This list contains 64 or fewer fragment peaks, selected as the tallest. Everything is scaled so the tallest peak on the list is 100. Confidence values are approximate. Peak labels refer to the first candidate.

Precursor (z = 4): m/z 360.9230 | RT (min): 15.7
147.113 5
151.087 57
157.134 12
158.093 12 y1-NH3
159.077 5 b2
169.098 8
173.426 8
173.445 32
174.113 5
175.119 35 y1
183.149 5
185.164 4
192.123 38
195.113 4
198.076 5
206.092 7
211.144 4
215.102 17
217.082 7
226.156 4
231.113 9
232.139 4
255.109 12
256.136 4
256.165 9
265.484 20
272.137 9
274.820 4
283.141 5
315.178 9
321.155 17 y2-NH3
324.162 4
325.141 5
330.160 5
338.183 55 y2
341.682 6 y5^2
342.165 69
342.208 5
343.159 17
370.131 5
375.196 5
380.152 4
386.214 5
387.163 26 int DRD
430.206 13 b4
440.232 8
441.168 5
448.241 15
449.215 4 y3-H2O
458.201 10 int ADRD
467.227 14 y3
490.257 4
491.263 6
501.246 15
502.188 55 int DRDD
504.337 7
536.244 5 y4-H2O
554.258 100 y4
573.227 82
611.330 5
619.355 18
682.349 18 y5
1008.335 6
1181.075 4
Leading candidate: SADRDDVKSEYR
Probability: 99%
Mods: none
Elemental formula: C58H93N19O24
Share of listed intensity explained: 38%
Bond coverage: 7 of 11
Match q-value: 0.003

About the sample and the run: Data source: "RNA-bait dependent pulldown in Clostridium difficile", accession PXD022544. The sample material stems from Clostridioides difficile 630. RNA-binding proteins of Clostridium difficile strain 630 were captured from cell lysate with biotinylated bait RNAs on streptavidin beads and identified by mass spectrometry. Conditions of this sample: strain: 630; material: cell lysate; extract: RNA-bait pull-down eluate (streptavidin beads). Cleaved with trypsin. Mass spectrometer: Orbitrap Fusion. Fragmentation method: HCD.